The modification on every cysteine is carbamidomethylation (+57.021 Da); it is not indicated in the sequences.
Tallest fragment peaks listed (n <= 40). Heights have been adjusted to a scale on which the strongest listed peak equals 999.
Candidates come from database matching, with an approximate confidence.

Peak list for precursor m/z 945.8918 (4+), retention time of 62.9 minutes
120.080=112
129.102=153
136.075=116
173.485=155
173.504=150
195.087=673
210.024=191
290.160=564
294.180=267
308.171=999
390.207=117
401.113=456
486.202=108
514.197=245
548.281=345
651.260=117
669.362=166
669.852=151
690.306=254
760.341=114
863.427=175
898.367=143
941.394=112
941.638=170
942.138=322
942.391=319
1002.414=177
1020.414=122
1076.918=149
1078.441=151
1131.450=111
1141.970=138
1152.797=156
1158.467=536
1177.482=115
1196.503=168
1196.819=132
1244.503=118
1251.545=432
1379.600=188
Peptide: HGIPDETCNNYQAKDQDCDKFNQCGTCTEFK
Confidence in the match: 90%
Modifications: only the fixed ones; Elemental formula: C154H230N46O58S4; Theoretical neutral mass: 3779.5345 Da; Matched intensity: 48%; Cleavages seen: 8 of 30; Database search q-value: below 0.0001; Neutral mass: 3779.538 Da
Peaks accounted for:
y2: 294.180
y8: 1002.414
y10: 1244.503
y12++: 760.341
y17++: 1076.918
y28+++: 1158.467
b2: 195.087
b3: 308.171
b11++: 651.260
b19++: 1131.450
y1-H2O: 129.102
b3-H2O: 290.160
precursor-H2O++++: 941.394
precursor-NH3++++: 941.638
immonium F: 120.080
immonium Y: 136.075

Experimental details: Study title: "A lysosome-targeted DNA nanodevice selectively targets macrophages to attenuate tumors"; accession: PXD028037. The sample is from Mus musculus. Peptides were generated by digestion with trypsin. MS/MS on Orbitrap Fusion Lumos, fragmentation by HCD.